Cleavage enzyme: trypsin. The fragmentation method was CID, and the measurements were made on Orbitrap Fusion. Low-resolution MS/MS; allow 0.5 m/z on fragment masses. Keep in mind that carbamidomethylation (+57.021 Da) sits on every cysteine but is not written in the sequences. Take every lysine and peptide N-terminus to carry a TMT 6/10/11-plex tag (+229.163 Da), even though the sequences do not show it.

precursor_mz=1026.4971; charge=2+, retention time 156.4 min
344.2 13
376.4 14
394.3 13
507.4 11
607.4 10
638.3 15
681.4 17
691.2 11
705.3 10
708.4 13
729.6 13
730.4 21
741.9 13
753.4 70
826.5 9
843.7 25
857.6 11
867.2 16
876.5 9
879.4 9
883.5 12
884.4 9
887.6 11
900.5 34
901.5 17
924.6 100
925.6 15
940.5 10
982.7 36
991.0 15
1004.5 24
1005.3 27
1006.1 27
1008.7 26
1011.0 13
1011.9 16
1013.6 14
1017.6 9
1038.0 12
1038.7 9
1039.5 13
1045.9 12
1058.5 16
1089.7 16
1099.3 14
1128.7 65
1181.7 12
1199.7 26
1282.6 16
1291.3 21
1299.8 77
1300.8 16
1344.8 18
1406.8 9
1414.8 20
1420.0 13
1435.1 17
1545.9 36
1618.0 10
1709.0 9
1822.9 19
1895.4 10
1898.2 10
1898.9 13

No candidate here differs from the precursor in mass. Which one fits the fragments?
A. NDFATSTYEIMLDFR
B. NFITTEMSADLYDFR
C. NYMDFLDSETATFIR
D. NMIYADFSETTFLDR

Answer: C
b and y ions matched in the spectrum: 4 for A, 3 for B, 17 for C and 3 for D.

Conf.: very strong, 99%
Marked peaks: y8 at 924.6 | y11 at 1299.8 | b4 at 753.4 | b7 at 1128.7 | y13 at 1545.9 | b5 at 900.5 | y12 at 1414.8 | b9 at 1344.8 | b5 13C at 901.5 | y11 13C at 1300.8 | b3 at 638.3 | y8 13C at 925.6 | b6 at 1013.6 | b1 at 344.2 | b5-NH3 at 883.5 | b2 at 507.4 | b12 at 1618.0 | y5 at 607.4 | precursor-H2O^2 at 1017.6 | y14 at 1709.0